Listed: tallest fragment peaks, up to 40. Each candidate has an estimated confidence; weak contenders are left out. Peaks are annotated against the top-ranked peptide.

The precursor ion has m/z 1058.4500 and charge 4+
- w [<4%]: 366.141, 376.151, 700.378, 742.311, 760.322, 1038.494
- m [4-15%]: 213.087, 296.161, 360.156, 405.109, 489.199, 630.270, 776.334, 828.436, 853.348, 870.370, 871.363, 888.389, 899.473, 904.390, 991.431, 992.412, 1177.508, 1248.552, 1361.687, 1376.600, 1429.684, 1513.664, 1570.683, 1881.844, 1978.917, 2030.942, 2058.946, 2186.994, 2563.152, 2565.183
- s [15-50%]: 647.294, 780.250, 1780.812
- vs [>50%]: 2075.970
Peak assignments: 2075.970 y19, 647.294 y6, 1780.812 y16, 780.250 int. PDYC(+57.02)ED, 1248.552 y11, 213.087 int. PD, 1177.508 y10, 1978.917 y18, 1570.683 y14, 991.431 y9, 1376.600 y12, 1513.664 y13, 2058.946 y19-NH3, 776.334 y7, 2186.994 y20-H2O, 888.389 b10, 405.109 int. C(+57.02)ED, 870.370 b10-H2O, 489.199 int. PDFE, 904.390 y8, 1881.844 y17, 360.156 int. PDF, 871.363 b10-NH3, 296.161 int. PPT, 630.270 y6-NH3, 760.322 b9, 742.311 b9-H2O, 1038.494 y19++, 376.151 int. PDY
Peptide: QGGTGSSGQQPDYC(+57.02)EDPDFEPPTPLGHQAWSQEPGGTC(+57.02)R
Certainty: 90%
Elemental formula: C177H256N52O66S2
Calculated mass: 4229.7716 Da
Precursor mass error: -0.2 ppm
Explained intensity: 87%
Bond coverage: 15 of 38
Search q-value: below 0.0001
Precursor neutral mass: 4229.771 Da

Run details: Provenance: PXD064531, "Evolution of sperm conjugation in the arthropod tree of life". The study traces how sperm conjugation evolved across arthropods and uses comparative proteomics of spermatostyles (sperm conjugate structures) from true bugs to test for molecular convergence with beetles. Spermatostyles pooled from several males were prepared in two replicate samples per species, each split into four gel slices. Spermatostyles microdissected from seminal vesicles, sperm removed, solubilised in Laemmli buffer, separated by SDS-PAGE into 4 slices, in-gel trypsin digestion; nanoLC C18 90 min gradient on Orbitrap Fusion Lumos, data-dependent top-20 CID MS/MS. Sample details: organism: Cuerna striata; material: spermatostyles (pooled from several males); extract: SDS-PAGE gel slice, in-gel tryptic digest; fraction: gel slice 4. Digestion of the proteins employed trypsin. Instrument: Orbitrap Fusion Lumos.